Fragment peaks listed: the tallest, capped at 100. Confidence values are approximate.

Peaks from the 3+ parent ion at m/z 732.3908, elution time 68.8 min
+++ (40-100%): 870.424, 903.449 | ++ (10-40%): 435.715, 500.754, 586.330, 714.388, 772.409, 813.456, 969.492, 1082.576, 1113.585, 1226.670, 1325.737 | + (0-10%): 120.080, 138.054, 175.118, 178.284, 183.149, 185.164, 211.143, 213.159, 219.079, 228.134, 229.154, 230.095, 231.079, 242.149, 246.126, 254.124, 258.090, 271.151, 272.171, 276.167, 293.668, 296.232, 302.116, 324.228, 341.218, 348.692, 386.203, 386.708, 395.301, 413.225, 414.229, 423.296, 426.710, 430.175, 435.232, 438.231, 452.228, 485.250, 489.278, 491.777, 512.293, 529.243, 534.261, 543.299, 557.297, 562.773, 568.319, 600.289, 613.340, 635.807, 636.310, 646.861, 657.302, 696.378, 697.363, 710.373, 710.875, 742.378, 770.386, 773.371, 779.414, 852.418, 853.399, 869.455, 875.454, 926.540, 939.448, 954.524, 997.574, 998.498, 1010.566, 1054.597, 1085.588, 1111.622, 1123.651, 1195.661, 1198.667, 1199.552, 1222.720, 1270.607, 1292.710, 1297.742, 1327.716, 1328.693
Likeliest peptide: NRPSLFGMPLIVPC[Carbamidomethyl]TVHTR
Probability correct: 99%
Molecular formula: C97H159N29O25S2
Precursor mass error: +0.1 ppm
Intensity explained: 69%
Backbone bonds with an ion: 14 of 18
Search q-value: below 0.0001
Precursor neutral mass: 2194.151 Da
Labelled peaks:
- 175.118: y1
- 276.167: y2
- 413.225: y3
- 512.293: y4
- 613.340: y5
- 773.371: y6
- 870.424: y7
- 435.715: y7++
- 969.492: y8
- 485.250: y8++
- 1082.576: y9
- 1195.661: y10
- 1292.710: y11
- 646.861: y11++
- 271.151: b2
- 568.319: b5
- 772.409: b7
- 386.708: b7++
- 903.449: b8
- 452.228: b8++
- 500.754: b9++
- 1113.585: b10
- 557.297: b10++
- 1226.670: b11
- 1325.737: b12
- 852.418: y7-H2O
- 853.399: y7-NH3
- 426.710: y7-H2O++
- 254.124: b2-NH3
- 875.454: a8
- 1085.588: a10
- 1198.667: a11
- 1297.742: a12
- 183.149: int(PL-CO)
- 185.164: int(IV-CO)
- 211.143: int(PL)
- 213.159: int(IV)
- 230.095: int(PC[Carbamidomethyl]-CO)
- 258.090: int(PC[Carbamidomethyl])
- 324.228: int(PLI)
- 423.296: int(PLIV)
- 120.080: imm(F)

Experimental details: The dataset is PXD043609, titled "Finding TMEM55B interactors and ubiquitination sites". Species sampled: Homo sapiens. Sample details: strain: U2OS; material: cells; genotype: overexpression of TMEM55B-GFP; extract: GFP immunoprecipitation, gel bands. Digestion protease: trypsin. Run on Orbitrap Fusion Lumos, fragmented with HCD.